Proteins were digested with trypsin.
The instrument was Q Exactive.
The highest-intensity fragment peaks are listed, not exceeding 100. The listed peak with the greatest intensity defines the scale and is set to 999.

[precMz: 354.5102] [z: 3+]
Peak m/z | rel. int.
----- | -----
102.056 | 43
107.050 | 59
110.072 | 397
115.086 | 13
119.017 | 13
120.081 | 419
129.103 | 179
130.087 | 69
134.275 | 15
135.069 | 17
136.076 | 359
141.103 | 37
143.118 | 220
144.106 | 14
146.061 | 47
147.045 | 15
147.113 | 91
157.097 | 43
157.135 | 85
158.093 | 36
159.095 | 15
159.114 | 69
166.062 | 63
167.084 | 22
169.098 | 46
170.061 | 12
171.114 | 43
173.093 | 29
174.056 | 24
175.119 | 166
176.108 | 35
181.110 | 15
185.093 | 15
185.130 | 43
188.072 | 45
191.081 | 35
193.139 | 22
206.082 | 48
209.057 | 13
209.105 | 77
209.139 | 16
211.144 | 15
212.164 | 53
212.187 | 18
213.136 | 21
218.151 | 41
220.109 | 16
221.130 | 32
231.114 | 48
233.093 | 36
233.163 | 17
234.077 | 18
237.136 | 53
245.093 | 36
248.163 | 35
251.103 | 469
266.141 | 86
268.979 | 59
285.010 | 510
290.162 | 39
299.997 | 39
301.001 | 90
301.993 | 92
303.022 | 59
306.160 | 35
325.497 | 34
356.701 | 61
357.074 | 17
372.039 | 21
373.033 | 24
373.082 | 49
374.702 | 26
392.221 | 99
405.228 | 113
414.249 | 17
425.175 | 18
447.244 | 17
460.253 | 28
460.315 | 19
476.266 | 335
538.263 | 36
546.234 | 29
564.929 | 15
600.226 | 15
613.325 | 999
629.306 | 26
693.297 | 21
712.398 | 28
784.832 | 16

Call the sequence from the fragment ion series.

The precursor m/z of 354.5102 at charge 3+ translates to a neutral mass of 1060.509 Da.

Series: y; read from: C-terminus; start: water plus a proton (19.018):
y1 175.119: +156.101 = R
y2 306.160: +131.041 = M
y3 405.228: +99.068 = V
y4 476.266: +71.038 = A
y5 613.325: +137.059 = H
y6 712.398: +99.073 = V
The gap from the last y ion to the whole peptide (MH+) is 349.12, which corresponds to an unresolved gap

From these steps alone: [349.12 Da]VHAVMR.

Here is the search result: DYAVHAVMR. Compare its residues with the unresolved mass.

DYA weighs 349.127, for the gap of 349.12.
Total: 1060.512 Da calculated, 1060.509 Da from the precursor.

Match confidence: high
Marked peaks: 175.119: y1, 306.160: y2, 405.228: y3, 476.266: y4, 613.325: y5, 712.398: y6, 356.701: y6 2+, 392.221: y7 2+, 158.093: y1-NH3, 251.103: a2, 143.118: internal AV-CO, 171.114: internal AV, 181.110: internal HA-CO, 209.105: internal HA, 209.139: internal VH-CO, 231.114: internal VM, 237.136: internal VH, 110.072: immonium H, 136.076: immonium Y